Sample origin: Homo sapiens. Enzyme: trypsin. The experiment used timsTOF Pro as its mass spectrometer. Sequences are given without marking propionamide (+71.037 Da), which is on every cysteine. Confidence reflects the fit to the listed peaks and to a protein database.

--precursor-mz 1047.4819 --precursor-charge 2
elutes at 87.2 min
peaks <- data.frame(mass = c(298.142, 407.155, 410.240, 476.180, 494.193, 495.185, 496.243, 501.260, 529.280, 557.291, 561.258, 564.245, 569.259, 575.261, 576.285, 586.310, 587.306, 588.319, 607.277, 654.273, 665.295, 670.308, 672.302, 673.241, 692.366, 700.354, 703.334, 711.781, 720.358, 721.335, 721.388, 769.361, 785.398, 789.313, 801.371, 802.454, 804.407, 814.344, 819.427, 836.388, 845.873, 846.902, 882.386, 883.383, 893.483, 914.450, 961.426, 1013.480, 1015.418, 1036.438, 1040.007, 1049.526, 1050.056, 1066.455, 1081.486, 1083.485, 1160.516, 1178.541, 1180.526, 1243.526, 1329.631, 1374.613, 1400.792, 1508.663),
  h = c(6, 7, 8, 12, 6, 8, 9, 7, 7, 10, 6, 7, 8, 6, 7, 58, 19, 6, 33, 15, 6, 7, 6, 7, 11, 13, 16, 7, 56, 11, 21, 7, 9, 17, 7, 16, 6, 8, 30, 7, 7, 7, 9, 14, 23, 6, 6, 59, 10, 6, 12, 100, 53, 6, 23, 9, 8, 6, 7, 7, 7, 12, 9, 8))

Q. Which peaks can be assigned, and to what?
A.
476.180: b4-H2O
494.193: b4
586.310: y5
607.277: b5
654.273: int PTDNPE
692.366: a6
700.354: y6
703.334: b6-NH3
720.358: b6
819.427: b7
1013.480: y9
1081.486: b9
1160.516: y10
1178.541: b10
1374.613: y12
1508.663: b13

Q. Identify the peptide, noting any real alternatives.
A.
* YSDQLIVDM(ox)PTDNPELDL: very strong

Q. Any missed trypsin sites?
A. No, none.

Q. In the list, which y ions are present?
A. y5, y6, y9, y10 and y12.

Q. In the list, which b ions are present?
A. b4, b5, b6, b7, b9, b10 and b13.